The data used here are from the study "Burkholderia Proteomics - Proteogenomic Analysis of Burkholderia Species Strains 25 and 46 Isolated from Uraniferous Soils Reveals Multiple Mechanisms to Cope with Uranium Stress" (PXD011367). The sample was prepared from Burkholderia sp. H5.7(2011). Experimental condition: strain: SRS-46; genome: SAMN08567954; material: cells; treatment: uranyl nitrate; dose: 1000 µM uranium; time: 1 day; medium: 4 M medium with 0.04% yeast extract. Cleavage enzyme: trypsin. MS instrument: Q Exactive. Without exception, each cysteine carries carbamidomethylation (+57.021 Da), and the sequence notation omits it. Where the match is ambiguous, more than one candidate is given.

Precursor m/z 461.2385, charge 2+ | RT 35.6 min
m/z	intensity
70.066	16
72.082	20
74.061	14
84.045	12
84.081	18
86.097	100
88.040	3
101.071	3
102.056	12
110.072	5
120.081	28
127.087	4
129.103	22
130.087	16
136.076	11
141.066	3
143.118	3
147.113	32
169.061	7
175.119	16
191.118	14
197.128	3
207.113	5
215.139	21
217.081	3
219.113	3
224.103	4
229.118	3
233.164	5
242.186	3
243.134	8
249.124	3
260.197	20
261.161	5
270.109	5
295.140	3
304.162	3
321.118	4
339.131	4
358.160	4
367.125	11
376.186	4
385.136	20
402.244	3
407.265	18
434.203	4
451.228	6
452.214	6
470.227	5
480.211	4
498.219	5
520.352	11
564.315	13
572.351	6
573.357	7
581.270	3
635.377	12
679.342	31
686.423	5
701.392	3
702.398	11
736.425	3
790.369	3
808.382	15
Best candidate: LEDLFER 0.99
Mods: none; Chemical formula: C41H64N10O14; Calculated mass: 920.4603 Da; Precursor error: +2.3 ppm; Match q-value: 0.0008
Explained peaks: {"84.05": "Imm-E-H2O", "86.10": "Imm-L/I", "88.04": "Imm-D", "102.06": "Imm-E", "120.08": "Imm-F", "175.12": "y1", "215.14": "a2", "243.13": "b2", "304.16": "y2", "358.16": "b3", "376.19": "int DLF", "434.20": "y3-NH3", "451.23": "y3", "564.32": "y4", "679.34": "y5", "790.37": "y6-H2O", "808.38": "y6"}
Probably co-isolated: EGTDLFLK, charge 2, m/z 461.75; its peaks: y1 147.11, y2 260.20, y3 407.27, y4 520.35, y5 635.38, y6 736.43